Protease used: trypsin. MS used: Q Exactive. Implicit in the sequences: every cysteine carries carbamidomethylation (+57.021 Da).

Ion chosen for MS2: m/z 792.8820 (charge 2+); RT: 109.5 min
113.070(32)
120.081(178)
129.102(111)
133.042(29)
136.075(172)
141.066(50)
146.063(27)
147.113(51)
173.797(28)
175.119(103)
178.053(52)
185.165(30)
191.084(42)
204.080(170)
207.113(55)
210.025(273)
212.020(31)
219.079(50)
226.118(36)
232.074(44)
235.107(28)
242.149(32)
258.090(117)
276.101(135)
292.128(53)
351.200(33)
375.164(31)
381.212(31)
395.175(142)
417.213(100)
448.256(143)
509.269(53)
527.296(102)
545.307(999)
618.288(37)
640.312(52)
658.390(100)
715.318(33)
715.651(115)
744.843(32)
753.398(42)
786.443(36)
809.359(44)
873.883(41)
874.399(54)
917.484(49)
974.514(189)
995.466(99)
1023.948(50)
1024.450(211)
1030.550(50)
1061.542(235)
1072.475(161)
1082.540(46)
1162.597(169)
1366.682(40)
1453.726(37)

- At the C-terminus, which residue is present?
  The residue is lysine (K).

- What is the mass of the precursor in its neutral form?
  It comes to 1583.749 Da, via (m/z − 1.00728) × 2.

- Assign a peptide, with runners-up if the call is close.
  MSGFTSGMQLPPGFK
Confidence: firm, 99%

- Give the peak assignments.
    147.113 y1
  351.200 y3
  448.256 y4
  545.307 y5
  658.390 y6
  786.443 y7
  917.484 y8
  974.514 y9
  1061.542 y10
  1162.597 y11
  1366.682 y13
  1453.726 y14
  219.079 b2
  276.101 b3
  129.102 y1-H2O
  258.090 b3-H2O
  191.084 a2
  242.149 int QL
  120.081 imm. F
Apparently also in the isolation window: YAGSFGAIDPQTGDGGQLMGAAYK [z=3] - b2 235.107, b3 292.128, y3 381.212, y5 509.269, y6 640.312, y7 753.398